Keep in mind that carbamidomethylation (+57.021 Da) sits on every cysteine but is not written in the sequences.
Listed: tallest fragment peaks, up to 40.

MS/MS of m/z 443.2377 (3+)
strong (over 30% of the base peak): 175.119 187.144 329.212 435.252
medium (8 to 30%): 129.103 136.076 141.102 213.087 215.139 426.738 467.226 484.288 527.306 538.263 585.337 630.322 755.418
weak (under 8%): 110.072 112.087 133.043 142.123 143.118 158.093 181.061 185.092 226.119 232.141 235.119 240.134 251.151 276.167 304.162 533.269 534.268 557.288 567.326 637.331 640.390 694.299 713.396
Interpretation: TLEDPDLNVRR (confidence 0.90)
Chemical formula: C55H94N18O20
Calculated mass: 1326.6892 Da
Explained intensity: 58%
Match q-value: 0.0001
Protein: Cullin-associated NEDD8-dissociated protein 1 (Cand1, Q6ZQ38)
Location: 1014-1024
Ion assignments: a2 = 187.144; y7++ = 435.252; y5++ = 329.212; y1 = 175.119; b2 = 215.139; y4-NH3 = 527.306; y6-NH3 = 755.418; y7-NH3++ = 426.738; y5-NH3 = 640.390; y1-NH3 = 158.093; y9++ = 557.288; immonium R-NH3 = 112.087
Probable co-eluting peptide: DPHLACVAYER, 3+, precursor 444.21. Ions: b2 = 213.087; y2 = 304.162; y3 = 467.226; b5 = 534.268; y4 = 538.263; y5 = 637.331; b6 = 694.299

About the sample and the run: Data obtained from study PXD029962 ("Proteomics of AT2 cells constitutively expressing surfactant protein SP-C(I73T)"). The material is from Mus musculus. Sample conditions: strain: C57BL/6J; material: isolated lung alveolar type 2 cells; genotype: wild type (WT/CreERT). Protein digestion was performed with trypsin. The measurements used Q Exactive HF as the mass spectrometer and HCD for fragmentation.